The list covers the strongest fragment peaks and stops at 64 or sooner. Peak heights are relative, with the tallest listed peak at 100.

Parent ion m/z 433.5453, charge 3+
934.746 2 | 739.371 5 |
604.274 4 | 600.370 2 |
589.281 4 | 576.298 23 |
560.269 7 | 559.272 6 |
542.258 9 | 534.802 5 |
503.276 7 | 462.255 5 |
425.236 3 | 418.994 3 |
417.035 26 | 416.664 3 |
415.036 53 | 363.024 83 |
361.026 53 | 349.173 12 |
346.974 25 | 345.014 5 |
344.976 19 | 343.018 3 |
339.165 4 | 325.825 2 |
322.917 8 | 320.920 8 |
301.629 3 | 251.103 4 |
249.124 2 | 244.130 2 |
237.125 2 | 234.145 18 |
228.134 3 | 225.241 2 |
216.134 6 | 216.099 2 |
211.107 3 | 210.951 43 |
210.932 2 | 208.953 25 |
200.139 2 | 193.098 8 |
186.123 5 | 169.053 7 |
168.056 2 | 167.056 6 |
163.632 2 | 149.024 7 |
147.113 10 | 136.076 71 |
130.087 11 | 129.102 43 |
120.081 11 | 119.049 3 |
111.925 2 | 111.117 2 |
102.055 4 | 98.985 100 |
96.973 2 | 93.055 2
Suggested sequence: SKENTYNLDSK (99%)
Modified residues: none
Mass error: -0.7 ppm
Matched intensity: 28%
Backbone bonds with an ion: 7 of 10
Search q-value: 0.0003
Protein: Calcineurin-like phosphoesterase (SAMN05444388_102505, A0A1M5JGP1)
Protein's organism: Flavobacterium johnsoniae
Stretches of unproven order: S1-K2, E3-T5
Peak identities: E immonium at 102.06; y1-H2O at 129.10; y1-NH3 at 130.09; Y immonium at 136.08; y1 at 147.11; b2 at 216.13; y2 at 234.15; y3 at 349.17; y4 at 462.26; y5-NH3 at 559.27; b5 at 560.27; y5 at 576.30; y6 at 739.37

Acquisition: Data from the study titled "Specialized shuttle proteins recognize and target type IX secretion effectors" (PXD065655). The material is from Flavobacterium johnsoniae. Sample details: strain: CJ1827 (streptomycin-resistant derivative of ATCC 17061); material: cell lysate; medium: Casitone Yeast Extract (CYE); extract: anti-GFP co-immunoprecipitation after DSSO cross-linking. The digest was prepared with trypsin. The instrument was Q Exactive Plus. Charge deconvolution was applied to those fragments whose charge was readable.